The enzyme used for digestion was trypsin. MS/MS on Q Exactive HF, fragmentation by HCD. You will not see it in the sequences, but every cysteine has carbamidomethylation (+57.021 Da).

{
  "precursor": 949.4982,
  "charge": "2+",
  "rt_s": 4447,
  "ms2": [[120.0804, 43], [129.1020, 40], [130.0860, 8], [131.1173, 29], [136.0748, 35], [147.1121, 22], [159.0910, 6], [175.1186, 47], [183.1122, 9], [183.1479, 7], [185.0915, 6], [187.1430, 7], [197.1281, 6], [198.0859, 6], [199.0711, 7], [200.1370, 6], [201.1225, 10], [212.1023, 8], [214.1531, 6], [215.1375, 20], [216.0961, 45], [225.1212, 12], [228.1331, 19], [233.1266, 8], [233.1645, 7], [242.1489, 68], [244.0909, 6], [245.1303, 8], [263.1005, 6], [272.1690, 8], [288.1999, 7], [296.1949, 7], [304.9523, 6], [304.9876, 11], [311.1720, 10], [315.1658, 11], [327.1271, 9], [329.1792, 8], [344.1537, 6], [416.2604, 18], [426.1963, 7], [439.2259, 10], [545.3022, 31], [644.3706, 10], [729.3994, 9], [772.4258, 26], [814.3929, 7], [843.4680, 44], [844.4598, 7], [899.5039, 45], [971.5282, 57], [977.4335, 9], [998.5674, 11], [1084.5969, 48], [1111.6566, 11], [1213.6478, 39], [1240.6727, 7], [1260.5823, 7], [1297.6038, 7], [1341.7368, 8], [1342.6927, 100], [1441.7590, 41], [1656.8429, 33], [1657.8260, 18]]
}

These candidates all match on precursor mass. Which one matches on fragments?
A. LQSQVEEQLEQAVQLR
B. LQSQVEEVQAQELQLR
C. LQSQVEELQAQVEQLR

C; LQSQVEELQAQVEQLR.

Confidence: secure, 99%
Peaks accounted for: y1 175.1186 | int(QS-H2O) 198.0859 | int(QV-CO) 200.1370 | a2 214.1531 | int(QS) 216.0961 | b2-NH3 225.1212 | int(QV) 228.1331 | b2 242.1489 | y2 288.1999 | b3-H2O 311.1720 | int(SQV) 315.1658 | b3 329.1792 | int(QSQ) 344.1537 | y3 416.2604 | b4-H2O 439.2259 | y4 545.3022 | y5 644.3706 | y6 772.4258 | b7 814.3929 | y7 843.4680 | y8 971.5282 | y9 1084.5969 | y10 1213.6478 | y11 1342.6927 | y12 1441.7590 | y14 1656.8429